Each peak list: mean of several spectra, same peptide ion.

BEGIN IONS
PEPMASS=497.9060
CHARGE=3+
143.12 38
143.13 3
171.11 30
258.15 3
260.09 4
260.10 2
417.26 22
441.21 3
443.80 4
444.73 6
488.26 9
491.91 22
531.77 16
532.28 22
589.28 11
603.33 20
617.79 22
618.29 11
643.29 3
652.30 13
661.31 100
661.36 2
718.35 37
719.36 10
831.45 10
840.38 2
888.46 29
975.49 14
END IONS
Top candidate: GLSGDSSGLDADGGKR, probability 99%
Mods: none
Molecular formula: C58H98N20O26
Explained intensity: 96%
Bond coverage: 11 of 15
Peak labels: 417.26 (y(4)) | 532.28 (y(5)) | 603.33 (y(6)) | 718.35 (y(7)) | 831.45 (y(8)) | 888.46 (y(9)) | 444.73 (y(9) 2+) | 975.49 (y(10)) | 488.26 (y(10) 2+) | 531.77 (y(11) 2+) | 589.28 (y(12) 2+) | 617.79 (y(13) 2+) | 661.31 (y(14) 2+) | 441.21 (y(14) 3+) | 171.11 (b(2)) | 652.30 (y(14)-H2O 2+) | 643.29 (b(8)-H2O) | 143.12 (a(2)) | 491.91 (prec-H2O 3+) | 260.09 (int SGD) | 618.29 (y(13) 2+ M+1) | 719.36 (y(7) M+1)

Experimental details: Species sampled: Zea mays. Fragmentation was done with CID.